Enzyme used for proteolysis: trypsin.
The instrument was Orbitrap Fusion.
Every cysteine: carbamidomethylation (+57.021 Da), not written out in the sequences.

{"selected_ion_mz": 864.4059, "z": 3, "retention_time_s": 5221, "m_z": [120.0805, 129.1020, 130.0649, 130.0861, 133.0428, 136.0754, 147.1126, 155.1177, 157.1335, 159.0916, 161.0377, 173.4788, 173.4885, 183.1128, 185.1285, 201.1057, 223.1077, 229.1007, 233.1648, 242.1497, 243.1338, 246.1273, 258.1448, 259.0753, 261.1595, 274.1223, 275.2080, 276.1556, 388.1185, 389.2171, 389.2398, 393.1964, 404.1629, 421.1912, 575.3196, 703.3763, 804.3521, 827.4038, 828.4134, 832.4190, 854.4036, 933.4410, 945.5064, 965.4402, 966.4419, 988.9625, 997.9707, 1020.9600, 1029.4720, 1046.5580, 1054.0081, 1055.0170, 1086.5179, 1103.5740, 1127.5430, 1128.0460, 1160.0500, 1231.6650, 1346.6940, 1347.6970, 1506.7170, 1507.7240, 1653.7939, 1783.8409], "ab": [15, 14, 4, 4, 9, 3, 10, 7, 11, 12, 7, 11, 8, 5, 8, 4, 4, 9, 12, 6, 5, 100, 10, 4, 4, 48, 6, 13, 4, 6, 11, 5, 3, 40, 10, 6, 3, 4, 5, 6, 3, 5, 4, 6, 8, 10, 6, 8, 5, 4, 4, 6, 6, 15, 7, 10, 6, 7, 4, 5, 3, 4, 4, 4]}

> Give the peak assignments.
- 147.1126: y1
- 276.1556: y2
- 389.2398: y3
- 575.3196: y4
- 703.3763: y5
- 832.4190: y6
- 945.5064: y7
- 1046.5580: y8
- 1103.5740: y9
- 1231.6650: y10
- 1346.6940: y11
- 1506.7170: y12
- 1653.7939: y13
- 827.4038: y13 2+
- 965.4402: y15 2+
- 1029.4720: y16 2+
- 274.1223: b2
- 421.1912: b3
- 129.1020: y1-H2O
- 130.0861: y1-NH3
- 258.1448: y2-H2O
- 933.4410: y15-CH4SO 2+
- 1020.9600: y16-NH3 2+
- 133.0428: a1
- 246.1273: a2
- 393.1964: a3
- 233.1648: int LF-CO
- 242.1497: int IQ
- 243.1338: int LE
- 261.1595: int LF
- 389.2171: int FIQ
- 404.1629: int CDK
- 120.0805: immonium F
- 159.0916: immonium W
- 1347.6970: y11 iso1
- 1507.7240: y12 iso1

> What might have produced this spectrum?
{"CLFIQM[Oxidation]EFCDKGTLEQWIEK": "almost certain"}

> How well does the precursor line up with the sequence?
The calculated m/z is 864.4041, so the error is +2.0 ppm.

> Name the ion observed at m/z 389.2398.
m/z 389.2398: y3, the last 3 residues (IEK), charge 1+.